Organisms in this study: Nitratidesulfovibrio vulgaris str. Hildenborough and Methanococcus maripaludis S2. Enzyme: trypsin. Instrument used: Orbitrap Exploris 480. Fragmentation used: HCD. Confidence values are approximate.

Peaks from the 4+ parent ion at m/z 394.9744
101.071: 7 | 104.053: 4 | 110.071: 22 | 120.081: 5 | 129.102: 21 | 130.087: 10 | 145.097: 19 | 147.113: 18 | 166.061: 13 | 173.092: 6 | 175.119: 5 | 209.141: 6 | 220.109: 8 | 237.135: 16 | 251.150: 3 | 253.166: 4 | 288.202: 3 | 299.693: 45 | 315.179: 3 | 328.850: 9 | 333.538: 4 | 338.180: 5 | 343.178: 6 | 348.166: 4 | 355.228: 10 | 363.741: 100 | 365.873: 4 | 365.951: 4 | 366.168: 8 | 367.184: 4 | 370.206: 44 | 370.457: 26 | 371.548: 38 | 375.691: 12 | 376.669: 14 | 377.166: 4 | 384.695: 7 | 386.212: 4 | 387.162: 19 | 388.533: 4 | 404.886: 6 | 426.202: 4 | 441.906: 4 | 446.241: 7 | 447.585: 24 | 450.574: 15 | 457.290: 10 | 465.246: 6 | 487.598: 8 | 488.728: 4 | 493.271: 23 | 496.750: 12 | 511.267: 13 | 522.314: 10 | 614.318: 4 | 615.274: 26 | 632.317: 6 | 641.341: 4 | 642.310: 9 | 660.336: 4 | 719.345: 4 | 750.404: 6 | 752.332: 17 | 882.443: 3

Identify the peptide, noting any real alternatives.
VHLDDRDIRPGRK
Confidence: confident

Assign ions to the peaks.
110.071 -> Imm-H, 129.102 -> y_1-H2O, 130.087 -> y_1-NH3, 147.113 -> y_1, 209.141 -> a_2, 237.135 -> b_2, 355.228 -> y_6-NH3^2+, 363.741 -> y_6^2+, 370.206 -> y_12^4+, 370.457 -> y_12^4+ isotope, 371.548 -> y_9^3+, 387.162 -> internal DDR, 426.202 -> b_7^2+, 447.585 -> y_11^3+, 457.290 -> y_4, 465.246 -> b_4, 493.271 -> y_12^3+, 719.345 -> b_6-NH3